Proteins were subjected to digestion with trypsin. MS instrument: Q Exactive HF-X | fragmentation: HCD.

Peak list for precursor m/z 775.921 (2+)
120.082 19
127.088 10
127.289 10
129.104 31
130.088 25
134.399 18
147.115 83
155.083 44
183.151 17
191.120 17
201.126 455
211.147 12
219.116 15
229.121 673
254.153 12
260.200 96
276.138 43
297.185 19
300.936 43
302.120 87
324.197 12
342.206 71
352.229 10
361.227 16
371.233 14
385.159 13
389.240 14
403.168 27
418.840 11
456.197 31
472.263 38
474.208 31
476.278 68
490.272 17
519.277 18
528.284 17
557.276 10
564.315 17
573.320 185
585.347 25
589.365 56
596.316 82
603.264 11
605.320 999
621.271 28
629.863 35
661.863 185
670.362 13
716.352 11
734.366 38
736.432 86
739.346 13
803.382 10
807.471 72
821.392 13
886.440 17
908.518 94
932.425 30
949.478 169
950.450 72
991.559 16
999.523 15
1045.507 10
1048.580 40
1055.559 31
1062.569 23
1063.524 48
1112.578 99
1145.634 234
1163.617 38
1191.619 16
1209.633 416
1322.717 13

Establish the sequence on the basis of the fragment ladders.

Precursor neutral mass is 1549.827 Da (m/z 775.921, charge state 2+).

y series, reading in from the C-terminus, initial value water plus a proton (19.018):
y1 147.115: +128.097 = K
y2 260.200: +113.085 = L/I
y3 389.240: +129.040 = E
y4 476.278: +87.038 = S
y5 589.365: +113.087 = L/I
y6 736.432: +147.067 = F
y7 807.471: +71.039 = A
y8 908.518: +101.047 = T
y9 1055.559: +147.041 = M(+15.99)
y10 1112.578: +57.019 = G
y11 1209.633: +97.055 = P
y12 1322.717: +113.084 = L/I
End of the y ladder to MH+: 228.12 = possibly D + L/I, or E + V (order not shown)

The b series is read from the N-terminus and starts from a proton (1.007):
b2 229.121: +228.114 = possibly D + L/I, or E + V (order not shown)
b3 342.206: +113.085 = L/I

What the steps support is [228.114 Da]LPGM(ox)TAFLSELK; they leave the rest open. Any L could be I.

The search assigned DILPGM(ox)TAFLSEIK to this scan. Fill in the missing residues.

Gap 228.114 -> DI (228.111)
Total: 1549.806 Da calculated, 1549.827 Da from the precursor.

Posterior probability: 99%
Fragment matches:
imm. F: 120.082
internal-PG-CO: 127.088
y1-H2O: 129.104
y1-NH3: 130.088
y1: 147.115
internal-PG: 155.083
internal-LP-CO: 183.151
internal-AF-CO: 191.120
a2: 201.126
internal-LP: 211.147
internal-AF: 219.116
b2: 229.121
y2: 260.200
internal-PGM(ox): 302.120
b3-H2O: 324.197
b3: 342.206
y3-H2O: 371.233
y3: 389.240
internal-PGM(ox)T: 403.168
internal-PGM(ox)TA: 474.208
y4: 476.278
y9-H2O^2: 519.277
y9^2: 528.284
y11-CH4SO^2: 573.320
y5: 589.365
y11-H2O^2: 596.316
y11^2: 605.320
y12-CH4SO^2: 629.863
y12^2: 661.863
y6: 736.432
y7: 807.471
y8: 908.518
y9-CH4SO: 991.559
y10-CH4SO: 1048.580
y9: 1055.559
y10: 1112.578
y11-CH4SO: 1145.634
y11-H2O: 1191.619
y11: 1209.633
y12: 1322.717